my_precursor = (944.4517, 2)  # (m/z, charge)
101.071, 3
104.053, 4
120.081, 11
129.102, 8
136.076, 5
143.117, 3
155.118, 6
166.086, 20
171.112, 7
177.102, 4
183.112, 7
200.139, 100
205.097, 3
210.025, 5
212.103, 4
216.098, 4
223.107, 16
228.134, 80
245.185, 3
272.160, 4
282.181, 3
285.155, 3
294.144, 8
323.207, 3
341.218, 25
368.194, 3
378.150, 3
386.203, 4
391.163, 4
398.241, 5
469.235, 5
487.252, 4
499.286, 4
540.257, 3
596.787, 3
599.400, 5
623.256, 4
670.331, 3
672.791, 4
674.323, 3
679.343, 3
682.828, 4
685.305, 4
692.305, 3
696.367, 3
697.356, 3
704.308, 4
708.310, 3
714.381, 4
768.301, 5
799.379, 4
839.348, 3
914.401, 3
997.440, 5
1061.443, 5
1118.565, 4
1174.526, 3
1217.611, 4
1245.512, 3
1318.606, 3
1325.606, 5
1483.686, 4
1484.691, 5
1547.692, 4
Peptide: NILGTNTIM[Oxidation]DKM[Oxidation]MVAGF
Chance of being right: 80%
Other contenders: NILGTNTIM[Oxidation]DKMM[Oxidation]VAGF [20%]
Taxon: Homo sapiens | Observed mass: 1886.889 Da
Interpreted peaks (first sequence):
- imm. M, 104.053
- imm. F, 120.081
- internal LG-CO, 143.117
- y1, 166.086
- internal LG, 171.112
- a2, 200.139
- y2-H2O, 205.097
- internal TN, 216.098
- y2, 223.107
- b2, 228.134
- internal LGT, 272.160
- y3, 294.144
- b3-H2O, 323.207
- b3, 341.218
- internal M[Oxidation]MV, 378.150
- internal LGTN, 386.203
- internal M[Oxidation]DK, 391.163
- b4, 398.241
- b5, 499.286
- b12-NH3^2, 674.323
- b12^2, 682.828
- b7-H2O, 696.367
- b7-NH3, 697.356
- b7, 714.381
- y7, 799.379
- y8, 914.401
- y9-CH4SO, 997.440
- y9, 1061.443
- y10, 1174.526
- b11, 1217.611
- y14-CH4SO, 1483.686
- y14-CH4SO 13C, 1484.691
- y14, 1547.692

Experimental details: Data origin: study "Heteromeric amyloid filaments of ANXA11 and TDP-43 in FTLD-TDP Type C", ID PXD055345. The origin of the sample is Homo sapiens. The sample: material: prefrontal cortex, sarkosyl-insoluble filament extract; clinical group: FTLD-TDP type C; extract: sarkosyl-insoluble, chymotrypsin digest; fraction: 1. Proteins were subjected to digestion with chymotrypsin. The spectra come from Q Exactive Plus, and fragmentation was by HCD.